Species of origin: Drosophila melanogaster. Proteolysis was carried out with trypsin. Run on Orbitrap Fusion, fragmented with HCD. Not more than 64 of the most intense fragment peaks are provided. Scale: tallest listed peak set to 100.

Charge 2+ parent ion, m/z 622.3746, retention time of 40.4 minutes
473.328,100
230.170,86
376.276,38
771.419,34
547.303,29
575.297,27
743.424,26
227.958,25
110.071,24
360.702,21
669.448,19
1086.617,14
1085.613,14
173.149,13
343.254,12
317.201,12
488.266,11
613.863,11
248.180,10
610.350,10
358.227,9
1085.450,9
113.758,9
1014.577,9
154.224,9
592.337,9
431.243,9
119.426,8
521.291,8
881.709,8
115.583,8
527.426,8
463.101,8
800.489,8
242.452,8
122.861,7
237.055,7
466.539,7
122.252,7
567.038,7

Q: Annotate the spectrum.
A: 376.28: y1; 473.33: y2; 669.45: y4; 317.20: b1; 431.24: b2; 488.27: b3; 575.30: b4; 771.42: b6; 547.30: a4; 743.42: a6; 613.86: precursor-NH3++; 230.17: whole tag

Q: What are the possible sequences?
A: (+229.16)-SNGSPVPK(+229.16)
Certainty: high, 99%
Lower-ranked matches: none

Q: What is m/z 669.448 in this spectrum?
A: What appears at m/z 669.448 is y4, namely the last 4 residues (PVPK), charge 1+.

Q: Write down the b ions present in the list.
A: b1, b2, b3, b4 and b6.